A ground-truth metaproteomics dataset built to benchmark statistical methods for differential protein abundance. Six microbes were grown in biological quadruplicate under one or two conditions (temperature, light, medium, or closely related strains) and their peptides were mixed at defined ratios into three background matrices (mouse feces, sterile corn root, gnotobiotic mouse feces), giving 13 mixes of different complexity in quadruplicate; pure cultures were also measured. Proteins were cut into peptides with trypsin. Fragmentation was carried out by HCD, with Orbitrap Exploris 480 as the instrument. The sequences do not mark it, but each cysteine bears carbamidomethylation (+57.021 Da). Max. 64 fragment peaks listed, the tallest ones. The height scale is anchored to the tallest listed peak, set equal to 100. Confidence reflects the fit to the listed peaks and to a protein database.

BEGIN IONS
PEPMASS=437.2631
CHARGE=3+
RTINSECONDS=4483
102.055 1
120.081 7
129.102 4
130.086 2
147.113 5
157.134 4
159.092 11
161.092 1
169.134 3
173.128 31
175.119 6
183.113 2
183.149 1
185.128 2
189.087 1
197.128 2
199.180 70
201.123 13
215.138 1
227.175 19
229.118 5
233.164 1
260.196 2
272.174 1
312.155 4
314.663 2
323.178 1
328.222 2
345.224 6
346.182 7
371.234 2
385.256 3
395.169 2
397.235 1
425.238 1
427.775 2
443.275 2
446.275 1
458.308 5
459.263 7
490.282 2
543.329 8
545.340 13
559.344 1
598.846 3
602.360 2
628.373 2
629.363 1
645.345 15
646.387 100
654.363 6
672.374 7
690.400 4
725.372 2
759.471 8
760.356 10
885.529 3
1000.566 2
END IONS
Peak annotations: {"y1": 147.113, "y2": 260.196, "y5": 559.344, "y8^2+": 443.275, "y9": 1000.566, "y11^2+": 598.846, "b4": 425.238, "y1-18": 129.102, "y1-17": 130.086, "a2": 183.149, "immonium E": 102.055}
Proposed sequence: LPVDPTKVEALK
Posterior probability: 90%
Mass error: +1.7 ppm
Measured neutral mass: 1308.767 Da
Order taken from the database: P2-V3, P5-K7, V8-A10